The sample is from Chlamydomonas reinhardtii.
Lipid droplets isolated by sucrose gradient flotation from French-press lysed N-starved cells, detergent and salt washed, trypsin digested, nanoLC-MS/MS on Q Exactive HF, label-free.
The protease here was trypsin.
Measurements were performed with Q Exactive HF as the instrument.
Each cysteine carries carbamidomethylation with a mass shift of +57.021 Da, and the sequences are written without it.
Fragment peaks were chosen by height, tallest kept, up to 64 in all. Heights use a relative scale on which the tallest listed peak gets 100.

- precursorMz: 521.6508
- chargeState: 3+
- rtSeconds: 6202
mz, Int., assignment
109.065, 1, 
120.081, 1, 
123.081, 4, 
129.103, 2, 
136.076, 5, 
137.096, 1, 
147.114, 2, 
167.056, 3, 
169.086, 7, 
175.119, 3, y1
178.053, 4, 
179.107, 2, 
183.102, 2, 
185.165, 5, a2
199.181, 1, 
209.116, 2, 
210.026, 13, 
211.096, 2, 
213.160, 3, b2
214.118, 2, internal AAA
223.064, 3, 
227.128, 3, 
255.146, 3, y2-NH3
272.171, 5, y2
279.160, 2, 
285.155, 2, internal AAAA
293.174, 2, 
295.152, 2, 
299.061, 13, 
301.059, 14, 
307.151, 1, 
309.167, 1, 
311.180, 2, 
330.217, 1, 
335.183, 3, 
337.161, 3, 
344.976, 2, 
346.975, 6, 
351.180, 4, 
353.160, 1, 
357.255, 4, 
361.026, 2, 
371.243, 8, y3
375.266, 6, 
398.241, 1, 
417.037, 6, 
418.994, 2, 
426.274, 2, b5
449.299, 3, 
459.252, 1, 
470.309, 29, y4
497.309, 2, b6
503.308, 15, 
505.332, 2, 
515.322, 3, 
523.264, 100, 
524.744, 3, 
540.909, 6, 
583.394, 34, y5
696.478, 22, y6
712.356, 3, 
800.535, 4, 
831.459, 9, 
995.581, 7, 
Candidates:
  VLAAAAAGGGGALLVVPR, probability 0.99
Modified residues: none
Calculated mass: 1561.9304 Da
Precursor mass error: +0.1 ppm
Share of listed intensity explained: 29%
Cleavages seen: 9 of 17
Protein's organism: Chlamydomonas reinhardtii
Neutral mass: 1561.931 Da